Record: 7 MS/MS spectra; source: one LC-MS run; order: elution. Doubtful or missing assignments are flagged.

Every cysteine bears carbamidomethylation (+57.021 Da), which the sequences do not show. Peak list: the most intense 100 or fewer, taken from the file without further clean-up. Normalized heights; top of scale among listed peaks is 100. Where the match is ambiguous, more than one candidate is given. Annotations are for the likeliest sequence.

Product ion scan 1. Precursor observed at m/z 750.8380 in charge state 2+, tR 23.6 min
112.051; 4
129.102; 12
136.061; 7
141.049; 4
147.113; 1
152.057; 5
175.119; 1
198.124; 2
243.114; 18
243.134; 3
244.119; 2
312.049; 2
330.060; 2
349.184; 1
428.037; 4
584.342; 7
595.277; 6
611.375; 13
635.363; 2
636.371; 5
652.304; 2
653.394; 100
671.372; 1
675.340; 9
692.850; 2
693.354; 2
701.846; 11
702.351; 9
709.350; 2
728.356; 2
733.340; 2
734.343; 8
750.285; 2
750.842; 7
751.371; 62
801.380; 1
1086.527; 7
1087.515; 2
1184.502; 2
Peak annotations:
y1 +R: 175.119
y3 +SS: 349.184
y6 +PTQ: 675.340
y11: 1184.502
y8-H3PO4: 801.380
y11-H3PO4: 1086.527
b2-H2O: 198.124
b8-H3PO4: 728.356
precursor-H3PO4²⁺: 701.846
precursor²⁺: 750.842
precursor-H3PO4²⁺ M+1: 702.351
Best match: KSTPSTGS[Phospho]PTQSSR (prob. 0.80); else KSTPS[Phospho]TGSPTQSSR (prob. 0.05)
Positional isomers that this scan does not fully resolve.

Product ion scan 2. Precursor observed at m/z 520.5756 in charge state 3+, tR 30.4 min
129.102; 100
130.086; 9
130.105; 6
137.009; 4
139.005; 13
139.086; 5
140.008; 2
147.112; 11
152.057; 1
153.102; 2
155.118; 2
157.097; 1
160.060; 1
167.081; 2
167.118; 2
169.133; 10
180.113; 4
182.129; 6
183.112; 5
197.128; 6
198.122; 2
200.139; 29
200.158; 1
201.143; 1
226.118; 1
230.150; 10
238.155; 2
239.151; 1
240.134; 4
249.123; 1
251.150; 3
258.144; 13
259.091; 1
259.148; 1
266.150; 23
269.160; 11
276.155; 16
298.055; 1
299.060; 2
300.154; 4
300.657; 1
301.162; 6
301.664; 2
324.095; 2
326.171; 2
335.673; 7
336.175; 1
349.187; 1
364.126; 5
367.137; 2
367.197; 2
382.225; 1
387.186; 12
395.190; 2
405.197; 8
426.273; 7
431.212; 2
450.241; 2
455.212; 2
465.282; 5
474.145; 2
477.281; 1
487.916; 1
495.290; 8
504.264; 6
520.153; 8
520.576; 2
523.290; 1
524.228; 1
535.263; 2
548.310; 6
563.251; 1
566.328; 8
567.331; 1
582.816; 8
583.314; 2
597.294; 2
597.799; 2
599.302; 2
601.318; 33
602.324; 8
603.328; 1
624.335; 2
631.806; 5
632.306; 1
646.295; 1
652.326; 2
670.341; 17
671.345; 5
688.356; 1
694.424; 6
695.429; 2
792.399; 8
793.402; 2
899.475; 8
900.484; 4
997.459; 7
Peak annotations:
y1 +K: 147.112
y2 +E: 276.155
y3 +E: 405.197
y4 +V: 504.264
y5 +P: 601.318
y5²⁺: 301.162
y8 +TKS[Phospho]: 997.459
y10²⁺ +PV: 597.294
b2 +AK: 200.139
b3 +S[Phospho]: 367.137
b7: 792.399
y1-H2O: 129.102
y1-NH3: 130.086
y2-H2O: 258.144
y3-H2O: 387.186
y6-H3PO4: 670.341
y6-H3PO4²⁺: 335.673
y8-H3PO4: 899.475
y8-H3PO4²⁺: 450.241
y10-H3PO4²⁺: 548.310
y11-H3PO4²⁺: 631.806
b2-H2O: 182.129
b2-NH3: 183.112
b3-H3PO4: 269.160
b5-H3PO4: 465.282
b6-H3PO4: 566.328
b6-H2O: 646.295
b7-H3PO4: 694.424
b8-H3PO4²⁺: 431.212
precursor-H3PO4³⁺: 487.916
precursor³⁺: 520.576
int PV-CO: 169.133
int PV: 197.128
int TK: 230.150
int EE: 259.091
int PVE: 326.171
int S[Phospho]PV: 364.126
int PVTK: 426.273
int PVEE: 455.212
y1-H2O M+1: 130.105
b2 M+1: 201.143
y2-H2O M+1: 259.148
y5²⁺ M+1: 301.664
y6-H3PO4²⁺ M+1: 336.175
b6-H3PO4 M+1: 567.331
y10²⁺ M+1: 597.799
y5 M+1: 602.324
y5 M+2: 603.328
y11-H3PO4²⁺ M+1: 632.306
y6-H3PO4 M+1: 671.345
b7-H3PO4 M+1: 695.429
b7 M+1: 793.402
y8-H3PO4 M+1: 900.484
Best match: AKS[Phospho]PVTKS[Phospho]PVEEK (prob. 0.99)
Mods: phosphorylation on S3 and phosphorylation on S8

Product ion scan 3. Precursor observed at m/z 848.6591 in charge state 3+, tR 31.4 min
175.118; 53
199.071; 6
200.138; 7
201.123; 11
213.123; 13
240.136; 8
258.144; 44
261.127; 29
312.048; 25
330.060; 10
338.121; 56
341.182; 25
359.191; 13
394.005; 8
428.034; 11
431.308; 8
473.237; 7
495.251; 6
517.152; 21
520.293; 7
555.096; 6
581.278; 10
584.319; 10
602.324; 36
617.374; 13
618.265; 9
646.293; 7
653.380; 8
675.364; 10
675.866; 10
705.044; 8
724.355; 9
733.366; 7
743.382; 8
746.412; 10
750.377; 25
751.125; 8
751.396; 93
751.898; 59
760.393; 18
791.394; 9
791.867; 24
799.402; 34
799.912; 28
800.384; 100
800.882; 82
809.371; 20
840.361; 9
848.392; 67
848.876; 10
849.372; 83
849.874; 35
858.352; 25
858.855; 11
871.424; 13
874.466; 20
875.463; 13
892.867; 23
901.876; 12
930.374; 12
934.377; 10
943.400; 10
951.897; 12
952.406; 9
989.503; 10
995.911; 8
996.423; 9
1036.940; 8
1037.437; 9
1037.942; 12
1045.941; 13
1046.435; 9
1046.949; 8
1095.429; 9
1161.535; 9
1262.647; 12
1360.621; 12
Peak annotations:
y1 +R: 175.118
y3 +KK: 431.308
y5 +GE: 617.374
y6 +E: 746.412
y7 +Q: 874.466
y8 +D: 989.503
y8²⁺: 495.251
y10 +GD: 1161.535
y10²⁺: 581.278
y14²⁺: 858.352
b3 +TGV: 258.144
b4 +T: 359.191
b3-H2O: 240.136
b4-H2O: 341.182
y14²⁺ M+1: 858.855
y7 M+1: 875.463
Best match: TGVTSTS[Phospho]DS[Phospho]EEEGDDQEGEKKR (prob. 0.35); else TGVTST[Phospho]SDS[Phospho]EEEGDDQEGEKKR (prob. 0.20); else TGVTS[Phospho]TSDS[Phospho]EEEGDDQEGEKKR (prob. 0.15); else TGVTST[Phospho]S[Phospho]DSEEEGDDQEGEKKR (prob. 0.05)
Positional isomers that this scan does not fully resolve.

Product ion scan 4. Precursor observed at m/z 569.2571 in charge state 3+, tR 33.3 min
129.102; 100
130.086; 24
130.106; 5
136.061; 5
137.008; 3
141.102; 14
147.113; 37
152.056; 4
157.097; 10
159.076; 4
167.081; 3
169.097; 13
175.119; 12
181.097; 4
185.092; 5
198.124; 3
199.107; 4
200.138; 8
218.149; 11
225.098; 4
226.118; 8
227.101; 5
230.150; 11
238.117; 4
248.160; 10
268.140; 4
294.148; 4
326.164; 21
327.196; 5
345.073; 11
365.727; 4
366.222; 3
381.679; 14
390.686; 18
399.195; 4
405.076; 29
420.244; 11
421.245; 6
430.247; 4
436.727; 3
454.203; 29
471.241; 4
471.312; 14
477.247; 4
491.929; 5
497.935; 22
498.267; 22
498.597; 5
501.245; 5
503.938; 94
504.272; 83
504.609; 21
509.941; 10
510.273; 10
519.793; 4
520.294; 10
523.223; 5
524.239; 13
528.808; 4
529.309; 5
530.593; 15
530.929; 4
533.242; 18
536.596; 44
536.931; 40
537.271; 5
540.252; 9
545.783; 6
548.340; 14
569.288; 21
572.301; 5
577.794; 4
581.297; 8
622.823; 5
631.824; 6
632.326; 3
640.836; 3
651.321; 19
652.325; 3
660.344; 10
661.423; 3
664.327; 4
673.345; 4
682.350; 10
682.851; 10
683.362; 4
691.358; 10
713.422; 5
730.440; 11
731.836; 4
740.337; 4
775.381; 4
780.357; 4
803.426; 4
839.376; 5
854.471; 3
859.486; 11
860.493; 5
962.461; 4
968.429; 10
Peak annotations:
y1 +K: 147.113
b2 +AP: 169.097
b7: 651.321
b8 +E: 780.357
y1-H2O: 129.102
y1-NH3: 130.086
a2: 141.102
y1-H2O M+1: 130.106
b7 M+1: 652.325
Best match: APAPNAEEFTTEDGEK (prob. 0.90)
Mods: none
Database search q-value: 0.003

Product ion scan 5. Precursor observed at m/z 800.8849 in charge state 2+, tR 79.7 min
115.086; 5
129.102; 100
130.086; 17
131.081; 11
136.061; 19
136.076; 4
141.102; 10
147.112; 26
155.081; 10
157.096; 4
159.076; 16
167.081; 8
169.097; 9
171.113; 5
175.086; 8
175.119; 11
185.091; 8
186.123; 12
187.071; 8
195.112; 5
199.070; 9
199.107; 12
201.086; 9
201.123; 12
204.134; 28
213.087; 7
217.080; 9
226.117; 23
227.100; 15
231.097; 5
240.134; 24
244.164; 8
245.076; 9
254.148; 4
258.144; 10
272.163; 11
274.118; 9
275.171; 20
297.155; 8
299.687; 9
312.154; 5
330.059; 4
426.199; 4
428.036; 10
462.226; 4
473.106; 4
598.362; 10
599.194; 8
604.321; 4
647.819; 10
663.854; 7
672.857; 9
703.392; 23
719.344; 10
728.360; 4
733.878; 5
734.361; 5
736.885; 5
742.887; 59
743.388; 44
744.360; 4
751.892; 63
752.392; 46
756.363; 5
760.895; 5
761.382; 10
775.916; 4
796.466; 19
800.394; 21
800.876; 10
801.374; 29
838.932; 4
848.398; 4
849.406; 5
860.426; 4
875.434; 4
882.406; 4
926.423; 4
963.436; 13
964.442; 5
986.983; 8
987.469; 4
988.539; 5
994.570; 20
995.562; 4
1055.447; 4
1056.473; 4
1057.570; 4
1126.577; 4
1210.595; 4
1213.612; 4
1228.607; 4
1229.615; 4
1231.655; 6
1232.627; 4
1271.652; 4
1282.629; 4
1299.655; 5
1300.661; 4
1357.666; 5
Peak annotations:
y1 +K: 147.112
y2 +G: 204.134
y3 +A: 275.171
y9: 988.539
b2 +SA: 159.076
b3 +L: 272.163
b8: 882.406
y1-H2O: 129.102
y1-NH3: 130.086
y2-H2O: 186.123
y3-NH3: 258.144
y10-H3PO4: 1057.570
y13-H3PO4²⁺: 672.857
b3-H2O: 254.148
b12-H3PO4: 1228.607
b13-H3PO4: 1299.655
a2: 131.081
a3: 244.164
precursor-H3PO4²⁺: 751.892
precursor²⁺: 800.876
precursor-H3PO4²⁺ M+1: 752.392
b12-H3PO4 M+1: 1229.615
b13-H3PO4 M+1: 1300.661
Best match: SALSSS[Phospho]LRDLSEAGK (prob. 0.35); else SALS[Phospho]SSLRDLSEAGK (prob. 0.30); else SALSS[Phospho]SLRDLSEAGK (prob. 0.30)
Positional isomers that this scan does not fully resolve.

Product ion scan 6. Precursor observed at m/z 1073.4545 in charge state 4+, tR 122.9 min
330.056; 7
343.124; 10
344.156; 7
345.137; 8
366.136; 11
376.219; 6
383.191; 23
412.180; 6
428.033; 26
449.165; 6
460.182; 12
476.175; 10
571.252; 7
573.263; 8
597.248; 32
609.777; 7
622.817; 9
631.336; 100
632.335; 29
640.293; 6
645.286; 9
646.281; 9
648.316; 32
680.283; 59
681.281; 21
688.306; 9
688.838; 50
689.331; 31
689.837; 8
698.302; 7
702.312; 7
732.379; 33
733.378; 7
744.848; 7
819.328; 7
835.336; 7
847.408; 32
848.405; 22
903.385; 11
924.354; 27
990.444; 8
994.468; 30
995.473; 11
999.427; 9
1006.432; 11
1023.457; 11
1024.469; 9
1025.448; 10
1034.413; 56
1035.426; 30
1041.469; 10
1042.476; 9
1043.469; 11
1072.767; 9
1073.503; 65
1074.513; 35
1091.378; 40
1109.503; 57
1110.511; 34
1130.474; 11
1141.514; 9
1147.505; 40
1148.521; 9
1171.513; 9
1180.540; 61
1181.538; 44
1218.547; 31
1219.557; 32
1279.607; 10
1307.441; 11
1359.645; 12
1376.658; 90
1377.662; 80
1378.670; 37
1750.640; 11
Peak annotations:
y3 +TQK: 376.219
y6 +PGT: 631.336
y7 +T: 732.379
y8 +D: 847.408
y9 +F: 994.468
y10 +D: 1109.503
y11 +A: 1180.540
y12 +V: 1279.607
y13 +P: 1376.658
y13²⁺: 688.838
b3 +SQE: 345.137
b4 +M: 476.175
b7 +VME: 835.336
b9 +QA: 1034.413
b10 +I: 1147.505
y13-NH3: 1359.645
b10-NH3: 1130.474
a9: 1006.432
int PVAD: 383.191
int ADFD: 449.165
int MEQA: 460.182
int PPDSAE: 597.248
int PVADFD: 645.286
y6 M+1: 632.335
y7 M+1: 733.378
y8 M+1: 848.405
y9 M+1: 995.473
y10 M+1: 1110.511
y11 M+1: 1181.538
y13 M+1: 1377.662
y13 M+2: 1378.670
Best match: SQEMVMEQAIPPDSAET[Phospho]PTDSETDGSTPVADFDTPGTTQK (prob. 0.35); else SQEMVMEQAIPPDS[Phospho]AETPTDSETDGSTPVADFDTPGTTQK (prob. 0.15); else SQEMVMEQAIPPDSAETPTDS[Phospho]ETDGSTPVADFDTPGTTQK (prob. 0.10); else SQEMVMEQAIPPDSAETPTDSET[Phospho]DGSTPVADFDTPGTTQK (prob. 0.05)
Positional isomers that this scan does not fully resolve.

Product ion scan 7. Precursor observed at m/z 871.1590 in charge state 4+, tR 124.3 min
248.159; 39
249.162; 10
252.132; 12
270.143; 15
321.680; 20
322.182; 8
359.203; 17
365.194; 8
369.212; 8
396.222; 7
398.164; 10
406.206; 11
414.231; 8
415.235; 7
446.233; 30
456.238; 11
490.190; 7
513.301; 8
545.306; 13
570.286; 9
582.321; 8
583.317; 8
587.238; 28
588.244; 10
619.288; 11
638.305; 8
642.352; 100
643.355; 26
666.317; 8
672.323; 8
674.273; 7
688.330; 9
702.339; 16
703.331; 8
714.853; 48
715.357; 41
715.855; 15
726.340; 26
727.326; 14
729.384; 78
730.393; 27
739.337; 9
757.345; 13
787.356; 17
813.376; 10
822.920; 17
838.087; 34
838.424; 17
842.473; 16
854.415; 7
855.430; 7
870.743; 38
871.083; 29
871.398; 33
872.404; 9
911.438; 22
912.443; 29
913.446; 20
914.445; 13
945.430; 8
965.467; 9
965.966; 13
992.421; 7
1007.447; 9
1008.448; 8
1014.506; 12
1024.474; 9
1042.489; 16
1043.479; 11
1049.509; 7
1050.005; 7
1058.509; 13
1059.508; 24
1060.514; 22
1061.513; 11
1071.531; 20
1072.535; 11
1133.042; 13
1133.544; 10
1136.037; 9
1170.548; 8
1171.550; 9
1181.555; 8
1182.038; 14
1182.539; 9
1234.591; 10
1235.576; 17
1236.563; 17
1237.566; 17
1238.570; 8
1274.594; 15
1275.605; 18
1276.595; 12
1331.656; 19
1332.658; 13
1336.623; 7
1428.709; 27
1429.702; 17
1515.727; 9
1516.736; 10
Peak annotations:
y3 +PSR: 359.203
y4 +S: 446.233
y5 +V: 545.306
y6 +P: 642.352
y6²⁺: 321.680
y7 +S: 729.384
y7²⁺: 365.194
y8 +I: 842.473
y10 +GD: 1014.506
y11 +G: 1071.531
y12 +Y: 1234.591
y13 +P: 1331.656
y13²⁺: 666.317
y14 +P: 1428.709
y14²⁺: 714.853
y15 +S: 1515.727
b7-H3PO4: 688.330
int PTA-H2O: 252.132
int PTA: 270.143
int PTAV: 369.212
int PGQD: 398.164
int PTAVS: 456.238
int PYGGD: 490.190
int PPYGGD: 587.238
y6²⁺ M+1: 322.182
int PPYGGD M+1: 588.244
y6 M+1: 643.355
y14²⁺ M+1: 715.357
y14²⁺ M+2: 715.855
y7 M+1: 730.393
y11 M+1: 1072.535
y13 M+1: 1332.658
y14 M+1: 1429.702
y15 M+1: 1516.736
Best match: SS[Phospho]PGLYTSPGQDSLQPTAVSPPYGGDISPVSPSR (prob. 0.45); else SSPGLYTS[Phospho]PGQDSLQPTAVSPPYGGDISPVSPSR (prob. 0.20); else S[Phospho]SPGLYTSPGQDSLQPTAVSPPYGGDISPVSPSR (prob. 0.15)
Positional isomers that this scan does not fully resolve.

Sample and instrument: Organisms in this study: Macaca mulatta and Rattus norvegicus. The sample: material: dorsolateral prefrontal cortex; time: 7 years of age; age group: young; extract: heat-stable fraction, TiO2 phosphopeptide enrichment. Protein digestion was performed with trypsin. The peptides were measured on Q Exactive.